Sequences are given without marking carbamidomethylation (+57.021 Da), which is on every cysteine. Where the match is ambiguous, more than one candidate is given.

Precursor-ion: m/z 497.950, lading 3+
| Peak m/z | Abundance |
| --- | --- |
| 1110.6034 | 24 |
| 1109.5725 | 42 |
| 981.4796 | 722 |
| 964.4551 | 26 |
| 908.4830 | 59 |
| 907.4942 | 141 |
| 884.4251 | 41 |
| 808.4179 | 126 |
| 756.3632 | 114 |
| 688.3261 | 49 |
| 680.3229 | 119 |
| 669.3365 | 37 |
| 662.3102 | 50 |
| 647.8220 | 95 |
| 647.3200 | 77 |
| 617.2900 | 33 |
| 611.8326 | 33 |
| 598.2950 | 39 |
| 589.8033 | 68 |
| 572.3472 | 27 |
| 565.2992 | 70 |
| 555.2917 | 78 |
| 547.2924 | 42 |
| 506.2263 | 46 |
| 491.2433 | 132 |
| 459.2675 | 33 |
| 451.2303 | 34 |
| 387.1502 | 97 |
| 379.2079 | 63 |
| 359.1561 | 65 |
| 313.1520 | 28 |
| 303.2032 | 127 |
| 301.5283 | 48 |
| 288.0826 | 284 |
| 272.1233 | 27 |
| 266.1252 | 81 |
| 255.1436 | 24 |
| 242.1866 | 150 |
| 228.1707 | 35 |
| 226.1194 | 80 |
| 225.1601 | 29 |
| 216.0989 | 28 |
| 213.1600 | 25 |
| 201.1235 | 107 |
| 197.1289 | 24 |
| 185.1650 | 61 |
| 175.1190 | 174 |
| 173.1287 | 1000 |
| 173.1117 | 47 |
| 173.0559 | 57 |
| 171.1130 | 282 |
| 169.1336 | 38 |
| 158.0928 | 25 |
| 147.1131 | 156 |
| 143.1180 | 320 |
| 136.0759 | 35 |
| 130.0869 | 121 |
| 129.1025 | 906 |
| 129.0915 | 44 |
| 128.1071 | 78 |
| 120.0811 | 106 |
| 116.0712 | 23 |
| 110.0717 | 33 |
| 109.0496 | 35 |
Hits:
1) VAVLKPQSAFFER | near certain
PTMs: none
Intensity explained: 34%
Bonds covered: 10 of 12
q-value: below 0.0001
Taxon: Streptomyces peucetius
Identified fragments:
  981.4796 y8
  143.1180 a2
  171.1130 b2
  175.1190 y1
  242.1866 a3
  491.2433 y8^2
  756.3632 y6
  120.0811 imm F
  226.1194 y3^2
  555.2917 y9^2
  1109.5725 y9
  884.4251 y7
  598.2950 y4
  669.3365 y5
  451.2303 y3
  611.8326 y10^2
  313.1520 internal PQS
  964.4551 y8-NH3
  158.0928 y1-NH3
Apparently also in the isolation window: SLDGDVVKDFDGVK [z=3] - y1 147.1131, b2 201.1235, y3 303.2032, y5 565.2992, y6 680.3229, y7 808.4179, y8 907.4942

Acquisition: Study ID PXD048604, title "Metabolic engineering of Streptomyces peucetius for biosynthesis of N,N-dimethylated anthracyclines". Species sampled: Streptomyces peucetius subsp. caesius. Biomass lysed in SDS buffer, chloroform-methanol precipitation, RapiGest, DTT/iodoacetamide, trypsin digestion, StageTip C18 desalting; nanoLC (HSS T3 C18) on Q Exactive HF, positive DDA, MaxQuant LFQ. Enzyme used for proteolysis: trypsin. Run on Q Exactive HF, fragmented with HCD.